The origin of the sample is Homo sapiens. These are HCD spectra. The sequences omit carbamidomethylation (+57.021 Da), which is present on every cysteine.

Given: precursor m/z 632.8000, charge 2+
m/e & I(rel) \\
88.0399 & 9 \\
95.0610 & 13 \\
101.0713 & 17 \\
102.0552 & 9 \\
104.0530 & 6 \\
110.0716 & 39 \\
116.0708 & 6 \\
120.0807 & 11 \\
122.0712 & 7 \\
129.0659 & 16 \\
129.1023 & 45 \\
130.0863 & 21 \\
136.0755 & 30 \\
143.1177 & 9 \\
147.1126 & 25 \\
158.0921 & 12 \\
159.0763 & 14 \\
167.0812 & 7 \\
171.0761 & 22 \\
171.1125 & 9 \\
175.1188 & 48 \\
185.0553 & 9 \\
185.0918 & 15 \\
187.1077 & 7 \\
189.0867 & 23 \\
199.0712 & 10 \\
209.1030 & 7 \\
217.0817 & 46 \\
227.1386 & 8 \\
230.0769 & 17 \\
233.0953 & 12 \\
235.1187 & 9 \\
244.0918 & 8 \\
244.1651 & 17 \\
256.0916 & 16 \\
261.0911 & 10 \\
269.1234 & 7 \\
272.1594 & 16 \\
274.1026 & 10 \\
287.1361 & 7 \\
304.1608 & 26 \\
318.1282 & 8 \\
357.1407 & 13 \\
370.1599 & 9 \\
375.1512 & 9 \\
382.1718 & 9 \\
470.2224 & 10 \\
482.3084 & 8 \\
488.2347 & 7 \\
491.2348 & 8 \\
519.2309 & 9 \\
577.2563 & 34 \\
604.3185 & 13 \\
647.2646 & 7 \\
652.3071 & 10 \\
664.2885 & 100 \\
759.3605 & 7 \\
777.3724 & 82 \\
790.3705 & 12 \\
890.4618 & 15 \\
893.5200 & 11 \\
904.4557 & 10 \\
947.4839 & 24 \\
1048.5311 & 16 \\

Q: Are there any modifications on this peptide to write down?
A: Nope.

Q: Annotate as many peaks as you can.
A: [(88.0399, "immonium D"), (102.0552, "immonium E"), (143.1177, "GL-28 internal"), (158.0921, "y1-17"), (159.0763, "TG internal"), (171.1125, "GL internal"), (175.1188, "y1"), (189.0867, "a2"), (199.0712, "b2-18"), (217.0817, "b2"), (256.0916, "DTG-18 internal"), (272.1594, "TGL internal"), (274.1026, "DTG internal"), (287.1361, "y2-17"), (304.1608, "y2"), (318.1282, "b3"), (357.1407, "b4-18"), (375.1512, "b4"), (470.2224, "b5-18"), (488.2347, "b5"), (577.2563, "y5"), (647.2646, "y6-17"), (664.2885, "y6"), (759.3605, "y7-18"), (777.3724, "y7"), (890.4618, "y8"), (947.4839, "y9"), (1048.5311, "y10")]

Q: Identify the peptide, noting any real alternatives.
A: TDTGLLSGSEER
Probability: 90%

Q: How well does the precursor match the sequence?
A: Using the theoretical m/z of 632.8044, one obtains an error of -7.0 ppm.